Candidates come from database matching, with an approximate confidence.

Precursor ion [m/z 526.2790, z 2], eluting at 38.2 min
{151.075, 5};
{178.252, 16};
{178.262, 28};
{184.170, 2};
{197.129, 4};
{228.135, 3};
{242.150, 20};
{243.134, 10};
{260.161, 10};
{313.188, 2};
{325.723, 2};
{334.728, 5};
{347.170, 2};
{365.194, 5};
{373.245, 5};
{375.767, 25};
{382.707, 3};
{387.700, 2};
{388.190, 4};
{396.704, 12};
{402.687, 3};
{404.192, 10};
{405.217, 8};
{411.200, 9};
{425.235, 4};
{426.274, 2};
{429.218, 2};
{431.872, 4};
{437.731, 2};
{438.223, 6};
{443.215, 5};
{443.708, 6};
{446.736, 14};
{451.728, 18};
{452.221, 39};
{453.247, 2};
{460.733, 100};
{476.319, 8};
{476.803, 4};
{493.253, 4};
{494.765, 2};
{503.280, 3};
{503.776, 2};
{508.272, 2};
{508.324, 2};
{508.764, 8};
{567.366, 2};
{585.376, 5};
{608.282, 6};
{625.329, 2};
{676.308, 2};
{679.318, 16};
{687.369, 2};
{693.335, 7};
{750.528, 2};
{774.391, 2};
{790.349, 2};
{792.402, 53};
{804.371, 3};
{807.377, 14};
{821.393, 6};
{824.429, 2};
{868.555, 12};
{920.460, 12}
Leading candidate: VQHQDALQI
Reliability: confident
Runners-up: none in contention
Modifications: none
Formula: C45H74N14O15
Theoretical neutral mass: 1050.5458 Da
Error: -2.2 ppm
Bond coverage: 7 of 8
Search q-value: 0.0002
Measured neutral mass: 1050.543 Da
What each peak is: b_2 = 228.135, y_2-H2O = 242.150, y_2-NH3 = 243.134, y_2 = 260.161, ALQ internal = 313.188, b_3 = 365.194, y_3 = 373.245, b_7-H2O(2+) = 387.700, b_7-NH3(2+) = 388.190, b_7(2+) = 396.704, y_4-H2O = 426.274, b_8-H2O(2+) = 451.728, b_8-NH3(2+) = 452.221, b_8(2+) = 460.733, b_4 = 493.253, b_5 = 608.282, b_6 = 679.318, y_6 = 687.369, b_7-H2O = 774.391, b_7 = 792.402, y_7 = 824.429, b_8 = 920.460

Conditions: The material is from Homo sapiens. Sample conditions: material: brain tumor tissue; clinical group: medulloblastoma; extract: HLA class I immunoprecipitation (W6/32). Undigested sample; no protease applied. Spectra were acquired by CID fragmentation; the instrument was Orbitrap Fusion Lumos.